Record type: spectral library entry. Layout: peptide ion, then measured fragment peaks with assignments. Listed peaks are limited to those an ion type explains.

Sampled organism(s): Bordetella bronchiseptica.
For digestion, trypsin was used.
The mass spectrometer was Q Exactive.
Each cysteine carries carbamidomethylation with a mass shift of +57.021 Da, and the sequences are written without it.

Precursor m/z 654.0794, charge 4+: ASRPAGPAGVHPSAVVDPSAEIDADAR
102.055/18 immonium E, 110.072/78 immonium H, 112.087/8 immonium R-NH3
129.102/28 internal-GV-CO, 141.102/9 internal-PA-CO, 143.118/8 internal-AV-CO
157.097/17 internal-GV, 158.092/7 b3(2+), 159.076/12 b2
167.081/32 internal-PS-H2O, 169.097/8 internal-PA, 171.112/7 internal-AV
173.092/11 internal-AE-CO, 175.119/47 y1, 185.092/20 internal-PS
201.086/13 internal-AE, 213.086/8 internal-DP, 215.140/20 internal-EI-CO
229.129/8 y2-NH3, 238.117/12 internal-PSA-H2O, 243.134/7 internal-EI
246.156/100 y2, 256.128/13 internal-PSA, 258.145/13 internal-SAV
288.118/8 internal-SAE, 315.176/11 b3, 344.159/6 y3-NH3
355.197/10 internal-PSAV, 361.182/10 y3, 415.191/6 y4-NH3
432.220/27 y4, 501.265/12 b11(2+), 547.247/59 y5
593.311/7 b13(2+), 619.826/10 b14-H2O(2+), 628.826/15 b14(2+)
660.332/33 y6, 678.365/24 b15(2+), 727.896/7 b16(2+)
785.408/40 b17(2+), 789.371/31 y7, 836.472/12 a10
860.412/25 y8, 864.469/21 b10, 868.947/11 b19-NH3(2+)
904.465/7 b20-NH3(2+), 947.435/12 y9, 1001.525/27 b11
1044.498/8 y10
Posterior probability: 99%